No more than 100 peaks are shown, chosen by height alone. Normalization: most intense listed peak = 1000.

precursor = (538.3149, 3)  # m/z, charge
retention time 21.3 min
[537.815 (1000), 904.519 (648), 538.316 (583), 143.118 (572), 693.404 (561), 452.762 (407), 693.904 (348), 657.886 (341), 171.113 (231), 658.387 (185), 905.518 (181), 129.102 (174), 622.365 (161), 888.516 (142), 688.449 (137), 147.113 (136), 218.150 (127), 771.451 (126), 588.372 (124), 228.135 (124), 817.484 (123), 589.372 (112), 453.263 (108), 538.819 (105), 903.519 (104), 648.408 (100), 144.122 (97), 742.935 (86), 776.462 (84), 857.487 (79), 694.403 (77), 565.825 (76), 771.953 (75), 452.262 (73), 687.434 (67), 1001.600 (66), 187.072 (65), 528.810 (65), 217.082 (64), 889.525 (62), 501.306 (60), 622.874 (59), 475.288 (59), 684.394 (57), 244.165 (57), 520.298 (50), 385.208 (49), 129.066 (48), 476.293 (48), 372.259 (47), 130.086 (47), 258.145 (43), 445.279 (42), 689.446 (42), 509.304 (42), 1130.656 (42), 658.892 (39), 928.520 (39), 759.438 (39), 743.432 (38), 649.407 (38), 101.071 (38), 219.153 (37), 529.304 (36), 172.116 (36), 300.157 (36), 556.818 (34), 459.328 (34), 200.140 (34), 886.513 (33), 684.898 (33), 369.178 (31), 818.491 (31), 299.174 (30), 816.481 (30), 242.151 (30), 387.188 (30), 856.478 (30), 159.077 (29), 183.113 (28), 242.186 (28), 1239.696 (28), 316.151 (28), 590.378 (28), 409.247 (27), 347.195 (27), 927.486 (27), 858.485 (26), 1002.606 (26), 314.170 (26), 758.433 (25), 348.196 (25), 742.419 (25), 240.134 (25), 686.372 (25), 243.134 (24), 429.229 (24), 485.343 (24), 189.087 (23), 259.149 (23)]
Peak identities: 101.071 = a2, 129.066 = b2, 129.102 = y1-H2O, 130.086 = y1-NH3, 147.113 = y1, 200.140 = a3, 228.135 = b3, 242.151 = int VAA, 242.186 = y2-H2O, 299.174 = b4, 300.157 = int ELG, 314.170 = int ALE, 385.208 = int AALE, 459.328 = y4, 501.306 = y9^2, 520.298 = b11^2, 538.316 = p^3, 556.818 = y10-H2O^2, 565.825 = y10^2, 622.365 = y11^2, 657.886 = y12^2, 658.387 = y12^2 iso1, 658.892 = y12^2 iso2, 684.394 = y13-H2O^2, 684.898 = y13-H2O^2 iso1, 693.404 = y13^2, 693.904 = y13^2 iso1, 694.403 = y13^2 iso2, 742.935 = y14^2, 743.432 = y14^2 iso1, 771.451 = y15^2, 771.953 = y15^2 iso1, 888.516 = y8, 889.525 = y8 iso1, 1001.600 = y9, 1002.606 = y9 iso1, 1130.656 = y10
Candidates, best first:
- AGVAALELGEKDKALK | 99%
Elemental formula: C71H125N19O23
Share of listed intensity explained: 41%
Cleavages seen: 11 of 15
Protein match: Tetratricopeptide TPR_2 repeat-containing protein (Celly_0260, F0RH57)
Observed mass: 1611.923 Da
Further peaks fit a co-eluting peptide: GISEVLKEAK (2+), giving 171.113 = b2, 218.150 = y2, 258.145 = b3, 347.195 = y3, 387.188 = b4, 475.288 = y4, 588.372 = y5, 816.481 = y7, 856.478 = b8, 903.519 = y8

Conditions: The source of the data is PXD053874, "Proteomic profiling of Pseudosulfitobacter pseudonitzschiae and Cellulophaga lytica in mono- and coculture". The study covers Cellulophaga lytica and Pseudosulfitobacter pseudonitzschiae. Conditions of this sample: material: cells from agar colonies; medium: RMAR agar (1.2% agar). Enzymatic digestion was performed using trypsin. Fragment spectra were generated by HCD and measured on Orbitrap Exploris 480.